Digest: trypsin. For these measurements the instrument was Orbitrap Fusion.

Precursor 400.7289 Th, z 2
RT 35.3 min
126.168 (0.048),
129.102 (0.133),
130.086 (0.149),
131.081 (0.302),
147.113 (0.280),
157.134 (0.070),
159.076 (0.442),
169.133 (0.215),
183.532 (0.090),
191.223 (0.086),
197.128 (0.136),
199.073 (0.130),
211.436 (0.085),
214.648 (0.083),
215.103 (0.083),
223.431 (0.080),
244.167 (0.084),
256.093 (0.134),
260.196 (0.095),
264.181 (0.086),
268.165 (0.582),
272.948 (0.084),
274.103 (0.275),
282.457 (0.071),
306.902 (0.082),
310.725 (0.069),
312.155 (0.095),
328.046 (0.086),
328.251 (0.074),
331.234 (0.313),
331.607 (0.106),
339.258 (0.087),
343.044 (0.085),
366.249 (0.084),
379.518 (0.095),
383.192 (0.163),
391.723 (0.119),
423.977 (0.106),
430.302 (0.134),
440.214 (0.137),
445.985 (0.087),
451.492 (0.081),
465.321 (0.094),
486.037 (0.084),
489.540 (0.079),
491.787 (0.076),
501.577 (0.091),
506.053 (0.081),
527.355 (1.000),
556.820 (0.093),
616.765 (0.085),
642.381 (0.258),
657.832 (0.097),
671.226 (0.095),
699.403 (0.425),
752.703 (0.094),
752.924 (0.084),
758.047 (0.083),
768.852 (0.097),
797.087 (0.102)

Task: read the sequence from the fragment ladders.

Converting the precursor at m/z 400.7289 (2+) to neutral mass gives 799.443 Da.

y series, read from the C-terminus, starting from water plus a proton (19.018):
y1 147.113: +128.095 = K
y2 260.196: +113.083 = L/I
y3 331.234: +71.038 = A
y4 430.302: +99.068 = V
y5 527.355: +97.053 = P
y6 642.381: +115.026 = D
y7 699.403: +57.022 = G
Taking the last y ion from MH+ leaves 101.05 = T

From the N-terminus, the b series, with one proton (1.007) as its origin:
b2 159.076: +158.069 = tentatively A + S, or G + T, order unknown
b3 274.103: +115.027 = D

Record: peptide TGDPVAIK, matched; mass 799.444 Da, calculated. The masses do not tell L from I, so that choice is not read from the ladders.

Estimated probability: 99%
Ion assignments:
527.355 y5+
268.165 internal PVA
159.076 b2+
699.403 y7+
331.234 y3+
131.081 a2+
147.113 y1+
274.103 b3+
642.381 y6+
169.133 internal PV-CO
383.192 internal DPVA
130.086 y1-NH3+
197.128 internal PV
256.093 b3-H2O+
430.302 y4+
129.102 y1-H2O+
391.723 parent-H2O++
260.196 y2+
312.155 internal DPV
264.181 y5++